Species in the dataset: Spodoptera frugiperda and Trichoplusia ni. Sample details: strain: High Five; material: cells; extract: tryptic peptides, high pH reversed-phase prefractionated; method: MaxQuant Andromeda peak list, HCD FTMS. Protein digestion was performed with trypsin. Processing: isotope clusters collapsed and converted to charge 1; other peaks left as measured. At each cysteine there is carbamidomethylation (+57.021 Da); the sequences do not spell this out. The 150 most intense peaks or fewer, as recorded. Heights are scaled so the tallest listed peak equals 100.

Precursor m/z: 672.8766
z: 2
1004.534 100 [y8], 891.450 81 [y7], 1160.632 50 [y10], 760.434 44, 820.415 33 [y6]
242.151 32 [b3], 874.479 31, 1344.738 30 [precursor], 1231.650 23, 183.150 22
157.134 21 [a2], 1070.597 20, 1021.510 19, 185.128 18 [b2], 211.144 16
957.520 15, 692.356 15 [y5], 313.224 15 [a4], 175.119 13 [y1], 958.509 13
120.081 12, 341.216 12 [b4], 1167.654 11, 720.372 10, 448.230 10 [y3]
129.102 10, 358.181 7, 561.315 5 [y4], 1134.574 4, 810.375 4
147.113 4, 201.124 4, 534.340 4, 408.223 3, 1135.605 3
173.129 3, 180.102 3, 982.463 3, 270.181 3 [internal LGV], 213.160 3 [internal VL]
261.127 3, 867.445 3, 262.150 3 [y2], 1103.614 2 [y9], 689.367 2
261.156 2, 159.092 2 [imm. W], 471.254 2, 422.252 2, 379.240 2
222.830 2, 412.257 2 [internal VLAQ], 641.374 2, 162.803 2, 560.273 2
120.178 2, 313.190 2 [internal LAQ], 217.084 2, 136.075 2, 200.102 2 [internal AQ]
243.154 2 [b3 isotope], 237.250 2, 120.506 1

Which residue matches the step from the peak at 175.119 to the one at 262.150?
Subtraction gives 87.031, which matches the residue mass of serine (S) (87.032).

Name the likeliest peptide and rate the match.
ALGVLAQMIWSR [high]

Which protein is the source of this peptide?
Citrate synthase (LOC113496076, A0A7E5VS57, Trichoplusia ni), residues 431 to 442.

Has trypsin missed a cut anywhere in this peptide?
None.